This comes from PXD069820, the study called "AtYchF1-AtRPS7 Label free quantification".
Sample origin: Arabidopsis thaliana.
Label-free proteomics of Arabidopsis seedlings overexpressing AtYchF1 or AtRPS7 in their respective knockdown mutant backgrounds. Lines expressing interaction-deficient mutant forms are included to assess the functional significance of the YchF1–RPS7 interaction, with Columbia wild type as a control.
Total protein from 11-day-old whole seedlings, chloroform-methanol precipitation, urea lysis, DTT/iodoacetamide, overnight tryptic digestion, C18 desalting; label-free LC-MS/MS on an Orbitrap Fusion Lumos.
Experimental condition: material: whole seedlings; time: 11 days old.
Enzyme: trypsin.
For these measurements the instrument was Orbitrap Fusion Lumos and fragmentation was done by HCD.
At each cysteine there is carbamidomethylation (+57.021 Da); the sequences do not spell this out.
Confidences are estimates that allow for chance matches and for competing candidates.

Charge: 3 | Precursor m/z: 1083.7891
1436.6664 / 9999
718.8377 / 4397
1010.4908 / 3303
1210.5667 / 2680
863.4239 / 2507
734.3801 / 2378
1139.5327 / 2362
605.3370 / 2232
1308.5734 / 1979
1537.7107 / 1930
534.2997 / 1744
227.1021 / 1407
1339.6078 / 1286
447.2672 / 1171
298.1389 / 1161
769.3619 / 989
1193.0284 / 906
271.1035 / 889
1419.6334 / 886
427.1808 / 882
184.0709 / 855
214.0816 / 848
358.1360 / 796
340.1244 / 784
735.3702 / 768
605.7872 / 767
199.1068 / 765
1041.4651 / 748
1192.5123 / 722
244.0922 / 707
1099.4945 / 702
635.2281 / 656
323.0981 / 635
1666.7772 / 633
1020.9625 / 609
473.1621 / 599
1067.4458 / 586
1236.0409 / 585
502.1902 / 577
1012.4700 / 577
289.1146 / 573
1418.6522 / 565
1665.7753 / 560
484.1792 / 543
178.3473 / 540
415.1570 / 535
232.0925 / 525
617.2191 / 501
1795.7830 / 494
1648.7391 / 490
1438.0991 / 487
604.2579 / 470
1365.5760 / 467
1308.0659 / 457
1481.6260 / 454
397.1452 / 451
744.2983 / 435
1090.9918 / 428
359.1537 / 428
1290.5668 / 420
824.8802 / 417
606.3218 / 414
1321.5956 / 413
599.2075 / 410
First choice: GSGSSGSDGSSGEGTSGTEQTPEAEFEEASGSRK [99%]
Intensity explained: 80%
Cleavages seen: 17 of 33
Observed mass: 3248.345 Da
Peak assignments: 184.0709 = b3-H2O, 199.1068 = internal TP, 214.0816 = internal SGS-H2O, 227.1021 = internal PE, 232.0925 = internal SGS, 244.0922 = internal GEG, 271.1035 = b4-H2O, 289.1146 = b4, 298.1389 = internal PEA, 358.1360 = b5-H2O, 359.1537 = internal TEQ, 415.1570 = b6-H2O, 427.1808 = internal PEAE, 447.2672 = y4, 502.1902 = b7-H2O, 534.2997 = y5, 605.3370 = y6, 605.7872 = y11++, 617.2191 = b8-H2O, 635.2281 = b8, 718.8377 = y13++, 734.3801 = y7, 769.3619 = y14++, 824.8802 = y15-NH3++, 863.4239 = y8, 1010.4908 = y9, 1090.9918 = y21-NH3++, 1099.4945 = y21++, 1139.5327 = y10, 1210.5667 = y11, 1236.0409 = y24++, 1308.0659 = y26++, 1321.5956 = y12-H2O, 1339.6078 = y12, 1365.5760 = y27++, 1418.6522 = y13-H2O, 1419.6334 = y13-NH3, 1436.6664 = y13, 1537.7107 = y14, 1648.7391 = y15-NH3, 1665.7753 = y15, 1666.7772 = y15 isotope